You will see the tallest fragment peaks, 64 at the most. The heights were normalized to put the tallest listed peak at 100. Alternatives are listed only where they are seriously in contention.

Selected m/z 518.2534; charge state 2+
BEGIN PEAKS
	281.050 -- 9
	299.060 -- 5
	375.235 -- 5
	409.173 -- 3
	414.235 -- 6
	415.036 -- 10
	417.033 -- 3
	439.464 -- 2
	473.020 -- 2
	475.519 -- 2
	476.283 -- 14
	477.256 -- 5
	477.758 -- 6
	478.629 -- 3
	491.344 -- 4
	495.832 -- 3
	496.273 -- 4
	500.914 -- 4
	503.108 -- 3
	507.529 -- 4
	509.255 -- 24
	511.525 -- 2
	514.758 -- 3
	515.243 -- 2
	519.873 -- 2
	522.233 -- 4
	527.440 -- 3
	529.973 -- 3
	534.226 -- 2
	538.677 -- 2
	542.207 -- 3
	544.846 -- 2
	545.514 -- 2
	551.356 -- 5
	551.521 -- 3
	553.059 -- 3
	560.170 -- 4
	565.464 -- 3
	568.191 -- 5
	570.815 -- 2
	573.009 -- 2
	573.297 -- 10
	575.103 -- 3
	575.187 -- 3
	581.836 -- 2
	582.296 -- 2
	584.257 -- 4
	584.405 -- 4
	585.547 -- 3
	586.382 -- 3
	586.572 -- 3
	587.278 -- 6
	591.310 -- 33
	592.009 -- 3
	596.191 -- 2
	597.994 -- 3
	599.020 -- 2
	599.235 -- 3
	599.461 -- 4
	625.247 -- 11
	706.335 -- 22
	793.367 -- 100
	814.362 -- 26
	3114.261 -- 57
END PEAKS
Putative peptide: EISDDTLSR
ID confidence: confident
Other contenders: none close
Calculated mass: 1034.4880 Da
Precursor error: +4.1 ppm
Cleavages seen: 5 of 8
Taxon: Clostridioides difficile
Neutral mass: 1034.492 Da
Order not shown by the fragments: E1-I2, L7-R9
Labelled peaks:
375.24 → y3+
476.28 → y4+
591.31 → y5+
706.34 → y6+
793.37 → y7+
573.30 → y5-H2O+
542.21 → b5-H2O+

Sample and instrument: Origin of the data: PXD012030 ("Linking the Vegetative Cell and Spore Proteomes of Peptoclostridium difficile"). Species sampled: Clostridioides difficile 630. Cleaved with trypsin.